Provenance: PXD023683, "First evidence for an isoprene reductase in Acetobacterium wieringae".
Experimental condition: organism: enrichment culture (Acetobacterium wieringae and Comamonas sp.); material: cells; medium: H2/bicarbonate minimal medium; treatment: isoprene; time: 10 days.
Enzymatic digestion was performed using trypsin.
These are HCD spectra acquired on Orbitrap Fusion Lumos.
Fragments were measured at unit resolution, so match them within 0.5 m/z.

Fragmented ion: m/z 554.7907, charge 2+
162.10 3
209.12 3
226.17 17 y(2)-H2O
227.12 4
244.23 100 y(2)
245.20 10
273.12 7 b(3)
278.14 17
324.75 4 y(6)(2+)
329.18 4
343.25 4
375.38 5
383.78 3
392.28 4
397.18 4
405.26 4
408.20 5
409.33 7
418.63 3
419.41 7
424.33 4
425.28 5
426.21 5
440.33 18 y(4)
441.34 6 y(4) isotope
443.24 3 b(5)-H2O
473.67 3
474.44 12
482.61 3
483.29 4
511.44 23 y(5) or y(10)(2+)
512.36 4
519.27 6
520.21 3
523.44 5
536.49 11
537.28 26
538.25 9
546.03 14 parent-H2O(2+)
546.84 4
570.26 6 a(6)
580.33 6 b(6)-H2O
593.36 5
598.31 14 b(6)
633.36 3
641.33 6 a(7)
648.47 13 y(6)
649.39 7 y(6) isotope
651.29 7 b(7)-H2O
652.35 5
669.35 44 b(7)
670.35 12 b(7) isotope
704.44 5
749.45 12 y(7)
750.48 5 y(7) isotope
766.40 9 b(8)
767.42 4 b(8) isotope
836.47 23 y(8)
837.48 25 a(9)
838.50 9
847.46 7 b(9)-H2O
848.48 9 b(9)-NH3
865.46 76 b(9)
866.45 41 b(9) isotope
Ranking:
#1 SGQSTHAPVPK	0.99
PTMs: none
Formula: C47H77N15O16
Calculated monoisotopic mass: 1107.5673 Da
Explained intensity: 70%
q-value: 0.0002
Residues the ladder does not order: S1-Q3, P10-K11